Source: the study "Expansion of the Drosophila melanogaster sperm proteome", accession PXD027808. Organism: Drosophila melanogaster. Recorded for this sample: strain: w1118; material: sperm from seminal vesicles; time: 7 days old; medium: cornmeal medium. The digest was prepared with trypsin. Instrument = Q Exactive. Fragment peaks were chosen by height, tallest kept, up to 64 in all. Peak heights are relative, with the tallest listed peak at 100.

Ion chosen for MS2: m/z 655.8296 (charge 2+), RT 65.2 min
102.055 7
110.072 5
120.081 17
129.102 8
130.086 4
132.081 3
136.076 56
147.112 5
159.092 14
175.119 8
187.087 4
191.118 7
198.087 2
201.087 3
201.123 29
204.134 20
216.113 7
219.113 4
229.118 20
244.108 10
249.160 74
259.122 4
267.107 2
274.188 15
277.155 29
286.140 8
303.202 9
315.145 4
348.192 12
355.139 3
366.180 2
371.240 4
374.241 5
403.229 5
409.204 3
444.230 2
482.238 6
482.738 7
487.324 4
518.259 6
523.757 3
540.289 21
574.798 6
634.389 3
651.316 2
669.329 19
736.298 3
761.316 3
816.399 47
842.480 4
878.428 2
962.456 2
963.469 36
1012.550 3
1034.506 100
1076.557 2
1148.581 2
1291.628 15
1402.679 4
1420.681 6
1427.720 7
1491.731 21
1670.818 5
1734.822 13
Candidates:
* YIAFFEHEVR (prob. 0.99)
Monoisotopic mass: 1309.6455 Da; Mass error: -0.7 ppm; Intensity explained: 62%; Backbone bonds with an ion: 8 of 9; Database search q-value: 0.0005; Source protein: Male fertility factor kl5 (kl-5, Q5LJN5); Protein positions: 1560-1569; Neutral mass: 1309.645 Da
Assigned peaks:
E immonium	102.055
H immonium	110.072
F immonium	120.081
Y immonium	136.076
y1	175.119
internal AF-CO	191.118
internal AF	219.113
a2	249.160
internal EH	267.107
y2	274.188
b2	277.155
b3	348.192
internal AFF	366.180
y3	403.229
y7 2+	482.238
y4	540.289
y5-H2O	651.316
y5	669.329
y6	816.399
y7	963.469
y8	1034.506
Likely co-fragmented peptide: VEGWAESQSM[+15.9949]HAFLAVGK, 3+, precursor 654.98. Ions: y1 147.112, y2 204.134, b2 229.118, b3 286.140, y3 303.202, y4 374.241, y5 487.324, y6 634.389, y10 1076.557, y13 1420.681, y14 1491.731, y16 1734.822